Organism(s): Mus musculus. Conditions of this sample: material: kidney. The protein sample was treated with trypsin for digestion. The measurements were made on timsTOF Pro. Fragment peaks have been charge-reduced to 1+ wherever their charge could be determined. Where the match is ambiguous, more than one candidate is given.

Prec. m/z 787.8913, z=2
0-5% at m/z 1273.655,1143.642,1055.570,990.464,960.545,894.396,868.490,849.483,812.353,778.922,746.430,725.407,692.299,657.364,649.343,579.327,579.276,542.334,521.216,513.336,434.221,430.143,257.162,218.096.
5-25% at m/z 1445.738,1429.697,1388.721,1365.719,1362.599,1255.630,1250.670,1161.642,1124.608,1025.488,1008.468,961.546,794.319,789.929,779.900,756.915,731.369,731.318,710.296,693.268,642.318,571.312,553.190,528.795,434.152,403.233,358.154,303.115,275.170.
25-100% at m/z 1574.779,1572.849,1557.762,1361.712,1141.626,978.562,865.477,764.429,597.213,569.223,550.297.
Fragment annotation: 978.562 is y7, 1574.779 is prec, 865.477 is y6, 764.429 is y5, 1141.626 is y8, 550.297 is y4, 569.223 is a5, 597.213 is b5, 710.296 is b6, 1025.488 is b8, 1008.468 is b8-NH3, 303.115 is b3, 434.152 is b4, 693.268 is b6-NH3, 403.233 is y3, 1124.608 is y8-NH3, 571.312 is y8 2+, 275.170 is y2, 961.546 is y7-NH3, 794.319 is b7-NH3, 1255.630 is y9-NH3, 960.545 is y7-H2O, 692.299 is b6-H2O, 257.162 is y2-H2O
Leading candidate: GMNMYLTK[hydroxyisobutyryl]FQQK
ID confidence: 0.90
Next best: -
Monoisotopic mass: 1573.7633 Da
Precursor mass error: +3.0 ppm
Intensity explained: 66%
Bond coverage: 8 of 11
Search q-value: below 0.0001